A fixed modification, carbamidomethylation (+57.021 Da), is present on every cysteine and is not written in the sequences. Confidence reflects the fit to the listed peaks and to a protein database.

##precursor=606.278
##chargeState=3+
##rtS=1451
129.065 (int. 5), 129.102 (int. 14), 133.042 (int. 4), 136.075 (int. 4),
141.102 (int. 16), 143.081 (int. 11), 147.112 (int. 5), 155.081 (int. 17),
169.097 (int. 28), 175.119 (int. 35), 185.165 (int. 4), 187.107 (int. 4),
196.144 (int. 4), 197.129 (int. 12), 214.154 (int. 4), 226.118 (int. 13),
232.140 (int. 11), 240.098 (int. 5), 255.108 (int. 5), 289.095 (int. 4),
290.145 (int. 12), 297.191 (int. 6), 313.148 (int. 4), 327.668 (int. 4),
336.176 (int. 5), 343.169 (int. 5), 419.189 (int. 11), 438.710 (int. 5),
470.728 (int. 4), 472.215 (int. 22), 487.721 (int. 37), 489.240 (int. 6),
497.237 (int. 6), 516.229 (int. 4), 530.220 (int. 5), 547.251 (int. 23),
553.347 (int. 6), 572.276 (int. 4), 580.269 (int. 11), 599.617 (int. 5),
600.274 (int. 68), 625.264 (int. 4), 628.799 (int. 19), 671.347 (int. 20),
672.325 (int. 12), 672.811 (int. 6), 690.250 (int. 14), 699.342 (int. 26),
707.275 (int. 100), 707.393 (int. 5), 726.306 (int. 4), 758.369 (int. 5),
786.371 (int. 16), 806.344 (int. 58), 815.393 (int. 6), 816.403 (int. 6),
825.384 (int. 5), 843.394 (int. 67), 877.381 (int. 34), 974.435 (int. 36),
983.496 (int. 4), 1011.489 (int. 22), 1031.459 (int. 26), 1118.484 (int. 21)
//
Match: DRAEQVSGPAVCQEDR (99%)
Chemical formula: C71H117N25O29S
From protein: CSD domain-containing protein (PANT1444_LOCUS5239, A0A7S0E9A9)
Position in protein: 117-132
Peak annotations: imm. C(cam) = 133.042, int PA-CO = 141.102, int GP = 155.081, int PA = 169.097, y1 = 175.119, int VS = 187.107, int GPA = 226.118, b2-NH3 = 255.108, int CQ = 289.095, y2 = 290.145, int SGPA = 313.148, b3 = 343.169, y3 = 419.189, b9^2 = 470.728, b4 = 472.215, y8^2 = 487.721, b10-H2O^2 = 497.237, y9^2 = 516.229, y4-NH3 = 530.220, y4 = 547.251, a5 = 572.276, b5 = 600.274, a6 = 671.347, y5-NH3 = 690.250, b6 = 699.342, y5 = 707.275, b7 = 786.371, y6 = 806.344, b8-H2O = 825.384, b8 = 843.394, y7 = 877.381, y8 = 974.435, a10 = 983.496, b10 = 1011.489, y9 = 1031.459, y10 = 1118.484

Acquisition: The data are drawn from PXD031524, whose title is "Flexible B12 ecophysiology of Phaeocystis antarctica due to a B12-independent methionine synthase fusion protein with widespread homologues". The origin of the sample is Phaeocystis antarctica. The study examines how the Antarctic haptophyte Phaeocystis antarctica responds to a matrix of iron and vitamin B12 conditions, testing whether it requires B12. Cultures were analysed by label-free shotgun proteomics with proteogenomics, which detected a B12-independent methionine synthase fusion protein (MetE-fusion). Digested with trypsin. Instrument for these spectra: Q Exactive.